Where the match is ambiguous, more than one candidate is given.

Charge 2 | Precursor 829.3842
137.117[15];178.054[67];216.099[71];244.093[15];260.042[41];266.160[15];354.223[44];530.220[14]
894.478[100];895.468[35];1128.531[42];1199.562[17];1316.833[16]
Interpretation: NTDQASM[+15.9949]PENTVAQK[+8.0142]
Probability: 90%
Mass error: +2.0 ppm
Backbone bonds with an ion: 5 of 14
Protein match: Myosin-10 (MYH10, P35580)
Location: 366-380
Precursor neutral mass: 1656.754 Da
Order not fixed by the main ion series: N1-T2, D3-Q4, S6-M7, P8-V12, A13-K15
Marked peaks: 354.223 -> y3+; 894.478 -> y8+; 1128.531 -> y10+; 1199.562 -> y11+; 216.099 -> b2+; 530.220 -> b5+; 137.117 -> y1-H2O+; 266.160 -> y2-NH3+; 244.093 -> int DQ

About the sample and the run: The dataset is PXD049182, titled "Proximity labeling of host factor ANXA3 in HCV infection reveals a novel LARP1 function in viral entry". The study looks for host proteins near annexin A3 (ANXA3) in hepatitis C virus-infected hepatoma cells, using BioID2 proximity labeling with SILAC quantification. ANXA3-BioID2 or BioID2-only cells, HCV-infected or uninfected, were biotin-labeled. Sample conditions: organism: Homo sapiens; hepatitis C virus; strain: Huh7.5; material: cell lysate streptavidin pull-down; extract: biotinylated proteins, streptavidin enrichment, in-gel trypsin digest. Digestion of the proteins employed trypsin. MS/MS on Q Exactive, fragmentation by HCD.